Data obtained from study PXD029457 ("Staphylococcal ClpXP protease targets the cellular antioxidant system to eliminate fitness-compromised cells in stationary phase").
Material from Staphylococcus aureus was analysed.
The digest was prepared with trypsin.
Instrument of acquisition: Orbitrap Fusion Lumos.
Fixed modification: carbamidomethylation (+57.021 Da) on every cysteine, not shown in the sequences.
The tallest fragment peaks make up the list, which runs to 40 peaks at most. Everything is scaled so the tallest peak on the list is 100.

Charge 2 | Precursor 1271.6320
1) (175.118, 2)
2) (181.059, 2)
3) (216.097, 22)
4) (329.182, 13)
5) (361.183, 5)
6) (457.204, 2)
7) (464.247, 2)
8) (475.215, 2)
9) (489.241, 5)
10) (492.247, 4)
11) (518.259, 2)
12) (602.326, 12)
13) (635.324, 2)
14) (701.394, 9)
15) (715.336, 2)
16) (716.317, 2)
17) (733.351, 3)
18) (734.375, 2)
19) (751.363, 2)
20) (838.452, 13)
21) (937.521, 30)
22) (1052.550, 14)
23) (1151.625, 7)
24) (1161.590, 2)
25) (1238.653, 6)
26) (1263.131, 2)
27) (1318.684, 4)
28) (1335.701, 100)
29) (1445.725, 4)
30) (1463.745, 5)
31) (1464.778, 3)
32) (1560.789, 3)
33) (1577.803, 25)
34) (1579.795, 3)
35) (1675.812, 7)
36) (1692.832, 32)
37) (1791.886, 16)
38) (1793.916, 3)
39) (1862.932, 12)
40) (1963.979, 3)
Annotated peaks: y1 175.118, y3 361.183, y4 489.241, y5 602.326, y6 701.394, y7 838.452, y8 937.521, y9 1052.550, y10 1151.625, y11 1238.653, y12 1335.701, y14 1577.803, y15 1692.832, y16 1791.886, y17 1862.932, y18 1963.979, b2 216.097, b3 329.182, b4 492.247, b7 751.363, y12-NH3 1318.684, y14-NH3 1560.789, y15-NH3 1675.812, b4-NH3 475.215, b7-H2O 733.351, a4 464.247, internal VDNQ 457.204
Top candidate: SQIYSTAVDNQPSVDVHVLQGER
Confidence: 0.99
Mods: none
Calculated monoisotopic mass: 2541.2459 Da
Explained intensity: 91%
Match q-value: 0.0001
Observed mass: 2541.249 Da